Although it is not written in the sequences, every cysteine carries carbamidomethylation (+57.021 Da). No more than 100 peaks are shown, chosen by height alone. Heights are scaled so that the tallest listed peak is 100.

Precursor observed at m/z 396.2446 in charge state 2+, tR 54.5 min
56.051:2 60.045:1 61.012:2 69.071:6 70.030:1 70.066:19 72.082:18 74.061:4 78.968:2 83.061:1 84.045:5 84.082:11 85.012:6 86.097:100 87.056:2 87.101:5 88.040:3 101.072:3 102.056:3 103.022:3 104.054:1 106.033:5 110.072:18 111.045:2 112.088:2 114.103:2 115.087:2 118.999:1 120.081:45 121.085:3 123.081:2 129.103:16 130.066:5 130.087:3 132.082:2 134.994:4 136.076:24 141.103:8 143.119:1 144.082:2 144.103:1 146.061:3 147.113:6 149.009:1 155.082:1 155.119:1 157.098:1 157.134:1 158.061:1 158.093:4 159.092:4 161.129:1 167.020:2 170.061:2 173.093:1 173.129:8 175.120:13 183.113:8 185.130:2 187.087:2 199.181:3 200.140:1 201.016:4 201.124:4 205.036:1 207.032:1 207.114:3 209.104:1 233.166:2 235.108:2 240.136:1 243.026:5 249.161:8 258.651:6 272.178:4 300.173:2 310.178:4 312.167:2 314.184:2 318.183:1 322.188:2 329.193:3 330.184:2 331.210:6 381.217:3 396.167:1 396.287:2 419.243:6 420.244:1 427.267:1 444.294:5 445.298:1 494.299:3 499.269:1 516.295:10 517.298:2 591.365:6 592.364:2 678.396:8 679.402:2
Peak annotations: 175.12 y1, 331.21 y3, 444.29 y4, 591.37 y5, 678.40 y6, 201.12 b2, 158.09 y1-17, 314.18 y3-17, 427.27 y4-17, 183.11 b2-18, 330.18 b3-18, 173.13 a2, 129.10 int(GV-28), 157.10 int(GV), 207.11 int(SF-28), 235.11 int(SF), 318.18 int(FLG), 60.05 immonium S, 72.08 immonium V, 86.10 immonium L/I, 112.09 immonium R-17, 120.08 immonium F, 87.10 immonium L/I isotope, 121.09 immonium F isotope, 445.30 y4 isotope, 592.36 y5 isotope, 679.40 y6 isotope
ID: ISFLGVR 0.98
Modified residues: none | Chemical formula: C37H62N10O9 | Monoisotopic mass: 790.4701 Da | Explained intensity: 50% | Cleavages seen: 5 of 6 | From protein: N-acetyl-gamma-glutamyl-phosphate reductase (argC, Q1PXW4) | Organism: Kuenenia stuttgartiensis | Precursor neutral mass: 790.475 Da

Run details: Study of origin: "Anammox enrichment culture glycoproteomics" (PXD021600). Species in the dataset: Candidatus Kuenenia stuttgartensis and Candidatus Brocadia sapporoensis. Sample details: material: enrichment culture biomass. The peptides result from digestion with trypsin. MS instrument: Q Exactive | fragmentation: HCD.